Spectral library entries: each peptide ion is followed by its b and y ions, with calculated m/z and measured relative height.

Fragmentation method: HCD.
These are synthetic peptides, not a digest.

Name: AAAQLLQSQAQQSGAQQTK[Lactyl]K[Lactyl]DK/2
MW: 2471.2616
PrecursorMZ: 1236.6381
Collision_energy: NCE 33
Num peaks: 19
143.0815 328 b2
214.1186 315 b3
262.1397 236 y2
342.1772 576 b4
455.2613 999 b5
462.2558 889 y3
568.3453 489 b6
662.3719 740 y4
763.4196 716 y5
891.4782 502 y6
982.5316 225 b10
1019.5367 482 y7
1147.5953 791 y9
1234.6273 899 y10
1362.6859 242 y11
1490.7445 290 y12
1561.7816 602 y13
1689.8402 197 y14
1776.8722 450 y15

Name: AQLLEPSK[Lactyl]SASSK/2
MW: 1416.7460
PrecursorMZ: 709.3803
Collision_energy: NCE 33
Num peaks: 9
147.1128 40 y1
200.1030 999 b2
234.1448 26 y2
313.1870 513 b3
426.2711 35 b4
496.7484 10 y9++
992.4895 999 y9
1105.5735 660 y10
1218.6576 463 y11

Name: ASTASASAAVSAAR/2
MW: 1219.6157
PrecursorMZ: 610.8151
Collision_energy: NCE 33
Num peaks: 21
159.0764 83 b2
175.1190 97 y1
246.1561 25 y2
260.1241 100 b3
317.1932 52 y3
331.1612 35 b4
366.7036 5 y8++
404.2252 192 y4
418.1932 25 b5
489.2303 9 b6
503.2936 195 y5
574.3307 363 y6
645.3679 370 y7
647.2995 6 b8
718.3366 6 b9
732.3999 863 y8
803.4370 552 y9
890.4690 999 y10
961.5061 331 y11
1062.5538 81 y12
1149.5858 5 y13

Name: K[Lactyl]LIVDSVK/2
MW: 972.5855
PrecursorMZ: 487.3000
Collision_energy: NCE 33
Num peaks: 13
147.1128 204 y1
246.1812 83 y2
274.1579 3 y5++
314.2074 306 b2
333.2133 249 y3
427.2915 189 b3
448.2402 254 y4
526.3599 19 b4
547.3086 395 y5
641.3868 17 b5
660.3926 999 y6
728.4189 12 b6
773.4767 399 y7

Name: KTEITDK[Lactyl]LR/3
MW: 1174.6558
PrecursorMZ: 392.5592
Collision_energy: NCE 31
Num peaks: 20
144.6051 29 y2++
175.1190 660 y1
180.0999 11 b3++
230.1499 84 b2
244.6632 128 y3++
287.1658 45 b5++
288.2030 684 y2
302.1767 62 y4++
352.7005 19 y5++
359.1925 284 b3
409.2425 8 y6++
472.2766 487 b4
488.3191 979 y3
501.2793 9 b8++
573.3243 99 b5
603.3461 999 y4
688.3512 61 b6
704.3937 250 y5
817.4778 14 y6
888.4673 23 b7

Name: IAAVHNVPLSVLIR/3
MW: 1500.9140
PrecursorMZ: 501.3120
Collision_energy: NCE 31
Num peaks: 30
175.1190 175 y1
185.1284 304 b2
256.1656 38 b3
288.2030 84 y2
303.6715 151 b6++
353.2057 52 b7++
355.2340 20 b4
399.2658 196 y7++
401.2871 162 y3
401.7321 34 b8++
458.2742 999 b9++
492.2929 97 b5
500.3555 101 y4
551.3244 77 b11++
574.3510 122 y10++
587.3875 589 y5
606.3358 104 b6
623.8851 9 y11++
659.4037 63 y12++
694.9222 141 y13++
700.4716 277 y6
705.4042 248 b7
797.5244 684 y7
802.4570 16 b8
896.5928 108 y8
915.5411 713 b9
1002.5731 7 b10
1010.6357 74 y9
1147.6946 14 y10
1214.7256 26 b12

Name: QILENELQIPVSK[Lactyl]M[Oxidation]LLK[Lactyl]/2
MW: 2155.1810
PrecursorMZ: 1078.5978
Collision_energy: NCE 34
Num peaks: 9
219.1339 92 y1
242.1499 174 b2
332.2180 67 y2
355.2340 181 b3
969.5344 226 b16++
1075.6068 969 y8
1188.6908 929 y9
1316.7494 997 y10
1429.8335 999 y11

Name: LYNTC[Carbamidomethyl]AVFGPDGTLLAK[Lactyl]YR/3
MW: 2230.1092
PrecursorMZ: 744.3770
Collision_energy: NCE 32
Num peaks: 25
175.1190 167 y1
277.1547 133 b2
305.1714 17 y4++
338.1823 245 y2
361.7134 16 y5++
391.1976 52 b3
492.2453 72 b4
538.2984 219 y3
554.8035 19 y9++
603.3299 134 y10++
609.3355 859 y4
631.8406 111 y11++
705.3748 16 y12++
722.4196 999 y5
822.3815 25 b7
835.5036 349 y6
920.9667 48 y16++
936.5513 103 y7
947.4744 11 b17++
993.5728 153 y8
1026.4713 98 b9
1108.5997 95 y9
1205.6525 78 y10
1262.6740 83 y11
1409.7423 4 y12